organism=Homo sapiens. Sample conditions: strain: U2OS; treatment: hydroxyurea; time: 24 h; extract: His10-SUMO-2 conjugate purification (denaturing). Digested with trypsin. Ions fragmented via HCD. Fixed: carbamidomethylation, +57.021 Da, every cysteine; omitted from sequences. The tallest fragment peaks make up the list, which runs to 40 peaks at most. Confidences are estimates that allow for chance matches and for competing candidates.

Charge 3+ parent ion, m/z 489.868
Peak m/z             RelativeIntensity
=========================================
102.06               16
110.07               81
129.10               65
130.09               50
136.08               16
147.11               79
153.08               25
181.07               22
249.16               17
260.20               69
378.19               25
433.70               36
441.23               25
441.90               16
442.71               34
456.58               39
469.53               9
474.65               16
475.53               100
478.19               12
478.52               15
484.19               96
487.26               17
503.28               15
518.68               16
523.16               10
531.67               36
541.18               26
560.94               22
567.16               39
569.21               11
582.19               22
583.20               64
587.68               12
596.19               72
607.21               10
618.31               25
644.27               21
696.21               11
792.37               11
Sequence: (carb)-HCQDEHDNEIK, probability 99%
Molecular formula: C57H86N20O24S
Theoretical neutral mass: 1466.5845 Da
Matched intensity: 64%
Source protein: E3 SUMO-protein ligase ZNF451 (ZNF451, Q9Y4E5)
Observed mass: 1466.582 Da
Matched peaks: y1 147.11 | y2 260.20 | y4 503.28 | y5 618.31 | y6^2 378.19 | y7^2 442.71 | y10^2 644.27 | b1 181.07 | y1-H2O 129.10 | y1-NH3 130.09 | y7-H2O^2 433.70 | b4-NH3 567.16 | b5-NH3 696.21 | b7-NH3^2 474.65 | b8-NH3^2 531.67 | b9-NH3^2 596.19 | a1 153.08 | p-NH3^3 484.19 | Imm-E 102.06 | Imm-H 110.07